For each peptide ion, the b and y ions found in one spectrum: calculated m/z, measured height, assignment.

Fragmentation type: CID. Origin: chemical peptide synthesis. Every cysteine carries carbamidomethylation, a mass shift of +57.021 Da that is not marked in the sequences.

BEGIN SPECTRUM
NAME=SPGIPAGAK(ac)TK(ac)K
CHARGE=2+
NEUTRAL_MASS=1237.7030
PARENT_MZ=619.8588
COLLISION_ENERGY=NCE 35
|MZ|abundance|Ion|
|:-:|:-:|:-:|
|185.0921|1|b2|
|242.1135|10|b3|
|355.1976|25|b4|
|442.7636|11|y8²⁺|
|523.2875|1|b6|
|527.8164|1|y10²⁺|
|576.3428|1|y11²⁺|
|588.3715|1|y4|
|716.4301|3|y6|
|787.4672|1|y7|
|884.5200|100|y8|
END SPECTRUM